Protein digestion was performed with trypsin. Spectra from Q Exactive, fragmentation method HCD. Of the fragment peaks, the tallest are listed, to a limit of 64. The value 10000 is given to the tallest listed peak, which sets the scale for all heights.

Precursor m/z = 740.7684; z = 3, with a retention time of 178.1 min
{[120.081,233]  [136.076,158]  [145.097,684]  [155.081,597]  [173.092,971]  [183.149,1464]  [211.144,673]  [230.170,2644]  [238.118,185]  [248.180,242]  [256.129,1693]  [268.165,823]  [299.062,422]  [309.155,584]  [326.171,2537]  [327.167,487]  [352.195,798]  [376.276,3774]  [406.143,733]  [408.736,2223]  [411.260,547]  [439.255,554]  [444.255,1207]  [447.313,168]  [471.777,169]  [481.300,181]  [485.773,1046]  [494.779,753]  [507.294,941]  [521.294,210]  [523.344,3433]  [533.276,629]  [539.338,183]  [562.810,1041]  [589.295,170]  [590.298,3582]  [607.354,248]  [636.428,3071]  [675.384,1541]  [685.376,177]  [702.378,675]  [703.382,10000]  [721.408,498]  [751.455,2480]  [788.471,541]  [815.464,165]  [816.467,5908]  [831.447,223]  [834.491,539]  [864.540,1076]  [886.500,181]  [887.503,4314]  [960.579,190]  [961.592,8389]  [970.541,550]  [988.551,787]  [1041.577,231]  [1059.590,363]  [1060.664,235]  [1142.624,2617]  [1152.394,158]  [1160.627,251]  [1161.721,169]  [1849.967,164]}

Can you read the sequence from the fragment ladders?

Since the precursor at m/z 740.7684 has charge 3+, its neutral mass is 2219.283 Da.

y ions, from the C-terminus, starting at water plus a proton (19.018):
y1 376.276: +357.258 = K(+229.16)
y2 523.344: +147.068 = F
y3 636.428: +113.084 = L/I
y4 751.455: +115.027 = D
y5 864.540: +113.085 = L/I
y6 961.592: +97.052 = P
y7 1060.664: +99.072 = V
Beyond the last y ion, up to the whole peptide (MH+): 1159.63 = a gap, not read here

b-ion ladder, read starting at the N-terminus, from a single proton (1.007):
b ion 533.276: +532.269 = a gap, not read here
b ion 590.298: +57.022 = G
b ion 703.382: +113.084 = L/I
b ion 816.467: +113.085 = L/I
b ion 887.503: +71.036 = A
b ion 988.551: +101.048 = T
b ion 1059.590: +71.039 = A
b ion 1160.627: +101.037 = T

What the steps support is <gap 532.269>GLLATATVPLDLFK(tmt); they leave the rest open. L is written for L/I.

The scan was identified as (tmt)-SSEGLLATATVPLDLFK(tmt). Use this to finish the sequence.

- (tmt)-SSE: calculated 532.270, observed 532.269
The peptide's calculated mass is 2219.282 Da.

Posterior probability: 0.99
Identified fragments: 703.38 = b5; 961.59 = y6; 816.47 = b6; 887.50 = b7; 376.28 = y1; 590.30 = b4; 523.34 = y2; 636.43 = y3; 230.17 = cleaved tag; 1142.62 = b10-H2O; 326.17 = internal PLD; 751.46 = y4; 675.38 = a5; 183.15 = internal PL-CO; 864.54 = y5; 173.09 = internal AT; 988.55 = b8; 145.10 = internal AT-CO; 211.14 = internal PL; 533.28 = b3; 155.08 = internal AT-H2O; 439.26 = internal PLDL; 970.54 = b8-H2O; 411.26 = internal TVPL; 788.47 = a6; 1059.59 = b9; 1160.63 = b10; 1060.66 = y7; 120.08 = imm. F; 1041.58 = b9-H2O; 481.30 = y6^2; 685.38 = b5-H2O